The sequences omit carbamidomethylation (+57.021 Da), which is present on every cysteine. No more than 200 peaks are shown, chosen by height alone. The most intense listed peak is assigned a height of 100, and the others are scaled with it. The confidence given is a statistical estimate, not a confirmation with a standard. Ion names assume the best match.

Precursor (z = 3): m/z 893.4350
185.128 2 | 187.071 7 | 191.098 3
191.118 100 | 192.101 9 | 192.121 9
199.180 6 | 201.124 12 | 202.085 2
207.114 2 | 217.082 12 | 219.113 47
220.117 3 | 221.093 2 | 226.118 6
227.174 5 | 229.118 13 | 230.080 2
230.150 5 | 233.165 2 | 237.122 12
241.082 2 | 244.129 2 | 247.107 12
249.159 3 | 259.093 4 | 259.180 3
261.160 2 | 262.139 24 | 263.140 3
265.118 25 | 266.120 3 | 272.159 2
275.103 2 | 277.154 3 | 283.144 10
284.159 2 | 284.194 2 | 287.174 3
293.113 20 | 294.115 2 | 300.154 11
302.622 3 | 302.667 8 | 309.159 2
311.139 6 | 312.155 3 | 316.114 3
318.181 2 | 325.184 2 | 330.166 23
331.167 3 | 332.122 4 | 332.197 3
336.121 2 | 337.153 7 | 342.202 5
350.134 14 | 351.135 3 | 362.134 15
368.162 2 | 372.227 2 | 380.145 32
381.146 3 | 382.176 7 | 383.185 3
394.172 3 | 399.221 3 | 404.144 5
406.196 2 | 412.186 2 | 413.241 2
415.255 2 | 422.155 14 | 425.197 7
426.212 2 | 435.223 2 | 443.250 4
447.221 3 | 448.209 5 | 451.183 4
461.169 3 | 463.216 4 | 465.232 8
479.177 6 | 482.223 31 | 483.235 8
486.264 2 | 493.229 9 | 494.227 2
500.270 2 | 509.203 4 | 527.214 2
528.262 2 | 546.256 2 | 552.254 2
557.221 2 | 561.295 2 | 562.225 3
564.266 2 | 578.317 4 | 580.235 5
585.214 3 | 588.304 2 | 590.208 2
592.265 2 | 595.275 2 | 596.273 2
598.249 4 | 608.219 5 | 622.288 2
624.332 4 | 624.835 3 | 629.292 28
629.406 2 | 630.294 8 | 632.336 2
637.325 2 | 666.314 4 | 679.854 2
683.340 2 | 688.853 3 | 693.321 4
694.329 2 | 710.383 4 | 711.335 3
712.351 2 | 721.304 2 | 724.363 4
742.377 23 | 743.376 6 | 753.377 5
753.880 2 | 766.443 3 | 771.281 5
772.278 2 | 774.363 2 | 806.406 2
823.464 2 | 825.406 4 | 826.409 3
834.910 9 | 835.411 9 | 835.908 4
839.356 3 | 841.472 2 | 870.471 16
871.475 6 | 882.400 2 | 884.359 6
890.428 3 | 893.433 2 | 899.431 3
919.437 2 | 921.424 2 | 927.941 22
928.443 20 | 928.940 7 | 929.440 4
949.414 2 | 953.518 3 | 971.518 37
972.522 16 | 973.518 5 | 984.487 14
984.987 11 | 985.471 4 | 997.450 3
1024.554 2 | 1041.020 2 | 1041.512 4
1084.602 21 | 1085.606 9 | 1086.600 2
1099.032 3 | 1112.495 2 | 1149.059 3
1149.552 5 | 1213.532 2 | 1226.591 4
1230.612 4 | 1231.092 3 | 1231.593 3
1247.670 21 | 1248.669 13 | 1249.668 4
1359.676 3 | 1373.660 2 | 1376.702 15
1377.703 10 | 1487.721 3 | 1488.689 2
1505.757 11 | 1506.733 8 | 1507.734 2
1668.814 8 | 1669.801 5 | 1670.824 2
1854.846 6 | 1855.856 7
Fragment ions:
262.139,y(2)
425.197,y(3)
482.223,y(4)
629.292,y(5)
742.377,y(6)
870.471,y(7)
971.518,y(8)
486.264,y(8)²⁺
1084.602,y(9)
1247.670,y(10)
624.332,y(10)²⁺
1376.702,y(11)
688.853,y(11)²⁺
1505.757,y(12)
753.377,y(12)²⁺
1668.814,y(13)
834.910,y(13)²⁺
899.431,y(14)²⁺
927.941,y(15)²⁺
984.487,y(16)²⁺
1041.020,y(17)²⁺
1149.059,y(19)²⁺
219.113,b(2)
382.176,b(3)
598.249,b(5)
711.335,b(6)
1099.032,b(18)²⁺
244.129,y(2)-H2O
724.363,y(6)-H2O
953.518,y(8)-H2O
1359.676,y(11)-NH3
679.854,y(11)-H2O²⁺
890.428,y(14)-H2O²⁺
919.437,y(15)-NH3²⁺
580.235,b(5)-H2O
693.321,b(6)-H2O
806.406,b(7)-H2O
191.118,a(2)
683.340,a(6)
893.433,precursor³⁺
187.071,internal GE
199.180,internal LL-CO
201.124,internal DL-CO
217.082,internal TD
221.093,internal GY
227.174,internal LL
229.118,internal DL
230.150,internal TK
233.165,internal LF-CO
237.122,internal YT-CO
241.082,internal EE-H2O
247.107,internal YT-H2O
249.159,internal YI-CO
259.093,internal EE
261.160,internal LF
265.118,internal YT
275.103,internal EY-H2O
277.154,internal YI
283.144,internal FY-CO
284.194,internal LLG
293.113,internal EY
300.154,internal LGE
311.139,internal FY
312.155,internal TDL-H2O
318.181,internal LFG
330.166,internal TDL
332.122,internal GEY-H2O
336.121,internal GYD
342.202,internal DLL
350.134,internal GEY
362.134,internal YTD-H2O
368.162,internal FGY
380.145,internal YTD
399.221,internal DLLG
404.144,internal EYE-H2O
406.196,internal EYI
412.186,internal FYT
413.241,internal LLGE
422.155,internal EYE
443.250,internal TDLL
463.216,internal LGEY
479.177,internal GEYE
493.229,internal YTDL
527.214,internal FYTD
585.214,internal YEEY
192.121,a(2) M+1
220.117,b(2) M+1
263.140,y(2) M+1
266.120,internal YT M+1
294.115,internal EY M+1
331.167,internal TDL M+1
351.135,internal GEY M+1
381.146,internal YTD M+1
624.835,y(10)²⁺ M+1
630.294,y(5) M+1
694.329,b(6)-H2O M+1
743.376,y(6) M+1
753.880,y(12)²⁺ M+1
835.411,y(13)²⁺ M+1
835.908,y(13)²⁺ M+2
871.475,y(7) M+1
928.443,y(15)²⁺ M+1
928.940,y(15)²⁺ M+2
929.440,y(15)²⁺ M+3
972.522,y(8) M+1
973.518,y(8) M+2
984.987,y(16)²⁺ M+1
1041.512,y(17)²⁺ M+1
1085.606,y(9) M+1
1086.600,y(9) M+2
1149.552,y(19)²⁺ M+1
1248.669,y(10) M+1
1249.668,y(10) M+2
1377.703,y(11) M+1
Peptide call: AFYTDLLGEYEEYITKLFGYDK
Probability correct: 0.99
Modifications: none; Mass error: -0.3 ppm; Bonds covered: 18 of 21; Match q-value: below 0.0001; Measured neutral mass: 2677.283 Da

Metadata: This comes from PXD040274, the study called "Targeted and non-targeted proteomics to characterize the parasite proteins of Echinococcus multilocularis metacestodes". Sampled organism(s): Echinococcus multilocularis. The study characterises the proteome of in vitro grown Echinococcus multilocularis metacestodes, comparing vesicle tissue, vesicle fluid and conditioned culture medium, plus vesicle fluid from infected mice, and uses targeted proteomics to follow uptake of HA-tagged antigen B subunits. Enzyme: trypsin. The experiment used HCD for fragmentation.